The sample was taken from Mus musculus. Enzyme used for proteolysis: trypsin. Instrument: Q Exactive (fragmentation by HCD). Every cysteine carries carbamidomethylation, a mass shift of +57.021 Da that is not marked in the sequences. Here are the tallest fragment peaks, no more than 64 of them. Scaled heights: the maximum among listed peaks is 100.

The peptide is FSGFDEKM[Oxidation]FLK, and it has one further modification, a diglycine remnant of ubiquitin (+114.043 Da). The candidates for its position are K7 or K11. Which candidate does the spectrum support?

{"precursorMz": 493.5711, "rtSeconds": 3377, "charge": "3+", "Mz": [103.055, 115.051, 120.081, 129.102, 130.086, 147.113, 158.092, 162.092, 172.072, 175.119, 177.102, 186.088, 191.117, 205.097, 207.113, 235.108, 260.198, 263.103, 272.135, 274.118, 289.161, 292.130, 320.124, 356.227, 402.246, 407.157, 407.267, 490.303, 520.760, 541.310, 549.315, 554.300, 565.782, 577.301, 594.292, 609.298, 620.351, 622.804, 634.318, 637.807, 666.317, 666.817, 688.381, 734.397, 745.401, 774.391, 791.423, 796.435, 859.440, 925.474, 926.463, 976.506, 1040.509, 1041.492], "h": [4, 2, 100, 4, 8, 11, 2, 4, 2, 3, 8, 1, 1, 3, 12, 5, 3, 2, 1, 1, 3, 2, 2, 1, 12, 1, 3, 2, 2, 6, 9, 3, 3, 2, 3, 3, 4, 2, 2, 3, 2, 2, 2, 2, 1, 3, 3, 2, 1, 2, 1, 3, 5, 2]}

The modification is on K7: FSGFDEK[GG]M[Oxidation]FLK. K7, not K11, is consistent with y1+ at 147.113, y3+ at 407.267 and y4+ at 554.300.

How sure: secure
Ion assignments:
* 120.081 = imm. F
* 129.102 = y1-H2O+
* 130.086 = y1-NH3+
* 147.113 = y1+
* 177.102 = internal-GF-CO
* 205.097 = internal-GF
* 207.113 = a2+
* 235.108 = b2+
* 260.198 = y2+
* 263.103 = internal-FD
* 274.118 = b3-H2O+
* 292.130 = b3+
* 320.124 = internal-GFD
* 407.157 = internal-SGFD
* 407.267 = y3+
* 490.303 = y4-CH4SO+
* 520.760 = y7++
* 554.300 = y4+
* 594.292 = y8++
* 622.804 = y9++
* 634.318 = y10-CH4SO++
* 666.317 = y10++
* 666.817 = y10++ isotope
* 796.435 = y5+
* 925.474 = y6+
* 976.506 = y7-CH4SO+
* 1040.509 = y7+